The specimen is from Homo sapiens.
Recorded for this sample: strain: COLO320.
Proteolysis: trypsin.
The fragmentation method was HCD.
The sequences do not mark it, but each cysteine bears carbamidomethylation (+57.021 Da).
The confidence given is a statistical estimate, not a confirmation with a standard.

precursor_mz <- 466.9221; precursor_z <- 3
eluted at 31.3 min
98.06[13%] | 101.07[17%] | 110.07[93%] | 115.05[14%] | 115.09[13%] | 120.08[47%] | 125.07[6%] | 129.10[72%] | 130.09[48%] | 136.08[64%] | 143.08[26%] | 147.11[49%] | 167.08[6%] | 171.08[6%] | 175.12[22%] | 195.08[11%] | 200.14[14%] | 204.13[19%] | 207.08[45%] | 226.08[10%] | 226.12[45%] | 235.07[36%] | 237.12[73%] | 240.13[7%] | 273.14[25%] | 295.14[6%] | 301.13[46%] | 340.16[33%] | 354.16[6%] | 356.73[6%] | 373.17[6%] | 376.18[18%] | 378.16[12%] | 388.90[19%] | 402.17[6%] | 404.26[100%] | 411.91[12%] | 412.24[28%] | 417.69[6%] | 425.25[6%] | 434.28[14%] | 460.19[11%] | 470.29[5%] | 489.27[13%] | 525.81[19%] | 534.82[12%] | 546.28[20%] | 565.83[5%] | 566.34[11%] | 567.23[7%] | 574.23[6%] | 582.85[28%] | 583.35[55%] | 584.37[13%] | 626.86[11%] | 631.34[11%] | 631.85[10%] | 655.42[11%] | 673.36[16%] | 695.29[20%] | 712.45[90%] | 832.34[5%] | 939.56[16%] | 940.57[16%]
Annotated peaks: 147.11 -> y(1) +K; 655.42 -> y(6); 712.45 -> y(7) +G; 356.73 -> y(7)++; 470.29 -> y(9)++ +NI; 582.85 -> y(11)++ +PQ; 388.90 -> y(11)+++; 235.07 -> b(2) +M[Oxidation]S; 460.19 -> b(4) +PQ; 574.23 -> b(5) +N; 129.10 -> y(1)-H2O; 130.09 -> y(1)-NH3; 525.81 -> y(10)-NH3++; 171.08 -> b(2)-CH4SO; 207.08 -> a(2); 340.16 -> int(PQN); 101.07 -> imm Q
Interpretation: M[Oxidation]SPQNIGAARPIK (99%)
Mods: oxidation on M1; Elemental formula: C59H103N19O18S; Mass error: -0.3 ppm; Explained intensity: 33%; Precursor neutral mass: 1397.744 Da; Order not fixed by the main ion series: M1-S2, P3-Q4, A8-I12